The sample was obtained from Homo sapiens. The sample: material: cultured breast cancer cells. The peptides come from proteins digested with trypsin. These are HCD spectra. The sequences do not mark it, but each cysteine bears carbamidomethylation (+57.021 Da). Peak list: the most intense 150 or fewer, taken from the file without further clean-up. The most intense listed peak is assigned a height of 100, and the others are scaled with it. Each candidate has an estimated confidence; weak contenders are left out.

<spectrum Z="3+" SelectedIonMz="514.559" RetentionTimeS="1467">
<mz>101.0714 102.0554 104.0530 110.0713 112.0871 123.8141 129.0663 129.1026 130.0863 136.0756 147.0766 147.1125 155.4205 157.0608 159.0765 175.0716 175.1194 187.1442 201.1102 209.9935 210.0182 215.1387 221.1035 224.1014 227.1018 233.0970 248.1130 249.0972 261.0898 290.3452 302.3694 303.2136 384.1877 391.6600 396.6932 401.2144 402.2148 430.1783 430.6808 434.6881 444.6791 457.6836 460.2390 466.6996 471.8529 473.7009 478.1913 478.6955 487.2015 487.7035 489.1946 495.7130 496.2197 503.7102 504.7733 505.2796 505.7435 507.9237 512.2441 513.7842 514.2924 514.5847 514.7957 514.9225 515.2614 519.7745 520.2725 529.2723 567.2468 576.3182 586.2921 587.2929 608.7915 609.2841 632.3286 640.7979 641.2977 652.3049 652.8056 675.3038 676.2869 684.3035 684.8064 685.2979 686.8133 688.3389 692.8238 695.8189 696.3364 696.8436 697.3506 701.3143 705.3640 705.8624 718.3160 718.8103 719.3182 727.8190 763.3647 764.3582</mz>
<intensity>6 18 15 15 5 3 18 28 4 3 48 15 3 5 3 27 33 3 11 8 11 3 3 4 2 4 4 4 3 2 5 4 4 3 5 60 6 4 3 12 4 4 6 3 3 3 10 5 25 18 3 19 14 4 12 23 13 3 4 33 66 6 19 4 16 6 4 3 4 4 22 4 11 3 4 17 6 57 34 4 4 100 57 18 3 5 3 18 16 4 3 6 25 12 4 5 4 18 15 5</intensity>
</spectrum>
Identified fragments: imm. Q at 101.07; imm. E at 102.06; imm. M at 104.05; imm. R-NH3 at 112.09; a(2) at 147.08; b(2)-H2O at 157.06; b(2) at 175.07; y(1) at 175.12; y(3)++ at 201.11; PE internal at 227.10; y(3)-NH3 at 384.19; y(3) at 401.21; y(3) isotope at 402.21; y(8)++ at 489.19; y(4)-NH3 at 512.24; y(4) at 529.27; y(9)++ at 567.25; y(5) at 586.29; y(5) isotope at 587.29; y(10)-CH4SO++ at 608.79; y(10)++ at 640.80; y(10)++ isotope at 641.30; y(11)-CH4SO++ at 652.30; y(11)-CH4SO++ isotope at 652.81; y(11)-H2O++ at 675.30; y(11)++ at 684.30; y(11)++ isotope at 684.81; y(12)-CH4SO++ at 695.82; y(6) at 701.31; y(12)-H2O++ at 718.81; y(12)-H2O++ isotope at 719.32; y(12)++ at 727.82
Best candidate: SSSFREM[+15.9949]DGQPER
Confidence in the match: 99%
Calculated mass: 1540.6576 Da
Intensity explained: 50%
Bond coverage: 10 of 12
Source protein: Tyrosine-protein kinase ABL1 (ABL1, P00519)
Location: 618-630
Neutral mass: 1540.655 Da